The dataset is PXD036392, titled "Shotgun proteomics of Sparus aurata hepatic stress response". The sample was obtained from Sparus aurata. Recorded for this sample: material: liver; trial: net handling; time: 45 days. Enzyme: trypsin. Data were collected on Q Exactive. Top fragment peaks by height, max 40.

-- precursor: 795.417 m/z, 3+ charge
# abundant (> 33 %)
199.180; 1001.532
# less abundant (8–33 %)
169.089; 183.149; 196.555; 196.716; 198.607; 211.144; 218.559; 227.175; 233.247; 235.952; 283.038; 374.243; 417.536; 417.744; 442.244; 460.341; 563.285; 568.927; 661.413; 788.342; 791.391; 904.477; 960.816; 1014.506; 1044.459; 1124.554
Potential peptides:
1. LLSDGHLMFQQIPLVEIDGMK (prob. 0.90)
Mods: none; Molecular formula: C107H174N26O31S2; Backbone bonds with an ion: 6 of 20; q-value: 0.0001; Protein match: Glutathione S-transferase (LOC115596412, A0A671YM61); Protein positions: 118-138; Taxon: Sparus aurata; Stretches of unproven order: S3-F9, Q10-I12, V15-E16, I17-K21
Explained peaks: {"183.149": "int(IP-CO)", "199.180": "a(2)", "211.144": "int(IP)", "227.175": "b(2)", "563.285": "y(5)", "791.391": "y(7)", "904.477": "y(8)", "1001.532": "y(9)", "1014.506": "b(9)", "1124.554": "b(10)-H2O"}